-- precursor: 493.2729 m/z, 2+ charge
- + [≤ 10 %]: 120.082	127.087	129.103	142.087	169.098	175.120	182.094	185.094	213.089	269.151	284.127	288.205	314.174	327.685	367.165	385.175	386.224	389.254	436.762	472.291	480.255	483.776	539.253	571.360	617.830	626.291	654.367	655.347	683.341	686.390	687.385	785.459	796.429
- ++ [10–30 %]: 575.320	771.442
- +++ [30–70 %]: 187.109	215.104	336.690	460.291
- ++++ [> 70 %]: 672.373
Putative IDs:
* DVVPN[+0.9840]ATIR, 99%
Precursor mass error: +7.3 ppm; Observed mass: 984.531 Da; Order taken from the database: D1-V2
Matched peaks: 175.120 y1, 288.205 y2, 389.254 y3, 460.291 y4, 575.320 y5, 672.373 y6, 336.690 y6^2, 771.442 y7, 386.224 y7^2, 215.104 b2, 314.174 b3, 654.367 y6-H2O, 655.347 y6-NH3, 327.685 y6-H2O^2, 187.109 a2, 185.094 internal PN[+0.9840]-CO, 213.089 internal PN[+0.9840], 284.127 internal PN[+0.9840]A, 385.175 internal PN[+0.9840]AT

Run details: The sample analysed here came from Homo sapiens. Frag. method: HCD.